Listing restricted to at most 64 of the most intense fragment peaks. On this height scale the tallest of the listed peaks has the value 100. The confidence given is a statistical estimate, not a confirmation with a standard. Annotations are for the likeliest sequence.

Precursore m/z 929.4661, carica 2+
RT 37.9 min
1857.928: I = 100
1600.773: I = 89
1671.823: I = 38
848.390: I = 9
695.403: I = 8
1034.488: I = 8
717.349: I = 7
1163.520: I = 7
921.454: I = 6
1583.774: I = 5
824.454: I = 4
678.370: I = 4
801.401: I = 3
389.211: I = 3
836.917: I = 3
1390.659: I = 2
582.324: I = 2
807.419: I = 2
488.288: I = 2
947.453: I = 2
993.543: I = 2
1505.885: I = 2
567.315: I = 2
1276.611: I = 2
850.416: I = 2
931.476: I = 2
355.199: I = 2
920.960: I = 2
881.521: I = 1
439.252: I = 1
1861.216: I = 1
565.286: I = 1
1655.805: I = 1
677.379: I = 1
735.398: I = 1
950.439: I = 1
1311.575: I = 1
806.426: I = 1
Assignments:
ion	m/z
y3	389.211
y4	488.288
y6	717.349
y7	848.390
y8	947.453
y9	1034.488
y10	1163.520
y11	1276.611
y12	1390.659
y14	1600.773
y15	1671.823
b4	355.199
b6	582.324
b7	695.403
b8	824.454
y14-NH3	1583.774
b6-NH3	565.286
b7-NH3	678.370
b8-H2O	806.426
b8-NH3	807.419
precursor-NH3++	920.960
precursor	1857.928
internal PLNIE	567.315
Call: SVAPLNIESVMNDVDVR
Assignment confidence: almost certain, 99%
Mods: none
Monoisotopic mass: 1856.9302 Da
Mass error: -6.8 ppm
Matched intensity: 91%
Species: Periconia digitata
Precursor neutral mass: 1856.918 Da
Termini: one end was not made by the enzyme

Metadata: The sample was prepared from Periconia digitata. Sample conditions: strain: Y3 (CNCM I-4278); material: mycelium. The protease here was trypsin. Instrument | timsTOF Pro.